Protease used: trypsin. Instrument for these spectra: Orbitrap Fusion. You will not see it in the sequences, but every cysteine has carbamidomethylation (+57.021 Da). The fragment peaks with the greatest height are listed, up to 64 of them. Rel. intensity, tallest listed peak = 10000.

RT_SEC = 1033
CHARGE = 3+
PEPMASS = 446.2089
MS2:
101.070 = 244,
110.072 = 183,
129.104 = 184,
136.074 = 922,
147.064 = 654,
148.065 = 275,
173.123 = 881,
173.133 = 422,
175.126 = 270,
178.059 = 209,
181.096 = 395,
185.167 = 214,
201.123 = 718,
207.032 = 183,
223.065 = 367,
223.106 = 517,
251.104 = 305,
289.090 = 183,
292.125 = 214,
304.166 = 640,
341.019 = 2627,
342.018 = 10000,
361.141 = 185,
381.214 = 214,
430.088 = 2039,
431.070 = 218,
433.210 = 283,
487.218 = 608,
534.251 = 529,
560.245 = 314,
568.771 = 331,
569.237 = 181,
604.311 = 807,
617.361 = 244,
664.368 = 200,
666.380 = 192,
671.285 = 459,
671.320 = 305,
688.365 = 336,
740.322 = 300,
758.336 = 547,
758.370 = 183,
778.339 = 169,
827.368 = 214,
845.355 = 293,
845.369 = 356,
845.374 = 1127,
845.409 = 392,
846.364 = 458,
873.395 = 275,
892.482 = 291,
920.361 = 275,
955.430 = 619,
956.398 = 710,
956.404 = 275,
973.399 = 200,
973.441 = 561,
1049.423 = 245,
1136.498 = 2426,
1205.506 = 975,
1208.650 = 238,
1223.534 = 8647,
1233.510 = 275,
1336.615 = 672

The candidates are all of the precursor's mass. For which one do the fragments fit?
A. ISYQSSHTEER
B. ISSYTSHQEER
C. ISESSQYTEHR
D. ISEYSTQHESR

Option A. In terms of matched b and y ions, the counts are 11 for A, 5 for B, 3 for C and 3 for D.

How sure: 0.99
Peak identities: 1223.534 (y10), 1136.498 (y9), 845.374 (y7), 1205.506 (y10-H2O), 136.074 (immonium Y), 201.123 (b2), 1336.615 (parent), 304.166 (y2), 955.430 (y8-H2O), 487.218 (y8++), 973.441 (y8), 758.336 (y6), 534.251 (y4), 223.106 (internal-SY-CO), 560.245 (y9-NH3++), 251.104 (internal-SY), 671.320 (y5), 740.322 (y6-H2O), 433.210 (y3), 956.404 (y8-NH3), 101.070 (immonium Q), 827.368 (y7-H2O), 110.072 (immonium H)